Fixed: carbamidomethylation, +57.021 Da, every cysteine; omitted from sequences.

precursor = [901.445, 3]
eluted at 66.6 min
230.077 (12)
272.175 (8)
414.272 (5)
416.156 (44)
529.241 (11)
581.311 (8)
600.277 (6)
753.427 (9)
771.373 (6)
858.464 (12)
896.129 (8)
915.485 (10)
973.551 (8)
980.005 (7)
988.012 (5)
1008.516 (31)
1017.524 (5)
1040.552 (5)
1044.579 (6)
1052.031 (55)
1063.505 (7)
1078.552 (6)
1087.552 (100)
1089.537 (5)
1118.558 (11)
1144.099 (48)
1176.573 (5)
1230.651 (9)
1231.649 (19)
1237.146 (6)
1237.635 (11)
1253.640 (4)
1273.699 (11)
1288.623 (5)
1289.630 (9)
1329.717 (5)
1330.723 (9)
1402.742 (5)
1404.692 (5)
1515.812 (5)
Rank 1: NDWLASGENPSLGLSPPSPGGPGSRPR - fairly confident
Molecular formula: C116H180N36O39 | Explained intensity: 67% | Backbone bonds with an ion: 10 of 26 | Precursor neutral mass: 2701.313 Da | Residues whose order the peaks leave open: N1-D2, P10-S15, P16-R25, P26-R27
Peak annotations: 1087.552 y(23) 2+, 1052.031 y(22) 2+, 1144.099 y(24) 2+, 416.156 b(3), 1008.516 y(21) 2+, 230.077 b(2), 858.464 y(18) 2+, 529.241 b(4), 915.485 y(19) 2+, 581.311 y(12) 2+, 272.175 y(2), 980.005 y(20) 2+, 1078.552 y(23)-H2O 2+, 1237.146 y(25) 2+, 600.277 b(5)

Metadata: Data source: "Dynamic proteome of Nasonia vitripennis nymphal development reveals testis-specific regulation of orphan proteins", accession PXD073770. In terms of species, the sample is from Nasonia vitripennis. Cleavage enzyme: trypsin. Spectra from Q Exactive HF.